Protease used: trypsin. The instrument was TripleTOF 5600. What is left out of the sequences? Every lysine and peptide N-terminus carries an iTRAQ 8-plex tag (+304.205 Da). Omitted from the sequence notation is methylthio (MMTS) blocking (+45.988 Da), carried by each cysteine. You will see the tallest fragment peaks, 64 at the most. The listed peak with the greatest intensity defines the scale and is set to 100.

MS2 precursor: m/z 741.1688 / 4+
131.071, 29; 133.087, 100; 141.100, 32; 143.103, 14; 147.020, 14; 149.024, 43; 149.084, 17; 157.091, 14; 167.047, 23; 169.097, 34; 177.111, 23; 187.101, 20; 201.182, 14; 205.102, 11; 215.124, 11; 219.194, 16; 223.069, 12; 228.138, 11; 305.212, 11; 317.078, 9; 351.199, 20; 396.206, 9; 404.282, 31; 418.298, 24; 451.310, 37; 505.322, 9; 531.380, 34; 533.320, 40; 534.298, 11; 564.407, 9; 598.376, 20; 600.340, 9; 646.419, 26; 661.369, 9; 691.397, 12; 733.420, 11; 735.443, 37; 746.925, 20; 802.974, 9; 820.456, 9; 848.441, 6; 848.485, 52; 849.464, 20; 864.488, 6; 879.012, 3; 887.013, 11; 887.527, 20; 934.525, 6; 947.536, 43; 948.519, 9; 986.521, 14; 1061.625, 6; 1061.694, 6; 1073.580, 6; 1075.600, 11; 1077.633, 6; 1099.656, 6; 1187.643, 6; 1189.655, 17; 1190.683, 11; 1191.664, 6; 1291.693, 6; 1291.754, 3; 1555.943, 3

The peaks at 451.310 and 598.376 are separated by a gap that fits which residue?
The distance between the peaks is 147.066, which fits the residue mass of phenylalanine (F), 147.068.

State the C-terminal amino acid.
Lysine (K)

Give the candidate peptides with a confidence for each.
1) VELSDVQNPAISITENVLHFK, probability 0.99

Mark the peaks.
947.536 = b6, 533.320 = b2, 451.310 = y1, 735.443 = y3, 404.282 = b1, 646.419 = b3, 598.376 = y2, 1189.655 = b8, 305.212 = tag ion, 887.013 = y13^2, 1075.600 = b7, 1190.683 = y7, 505.322 = a2, 802.974 = y11^2, 1061.625 = y6, 1291.754 = y8

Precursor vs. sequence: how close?
By calculation the m/z is 741.1681, which means an error of +1.0 ppm.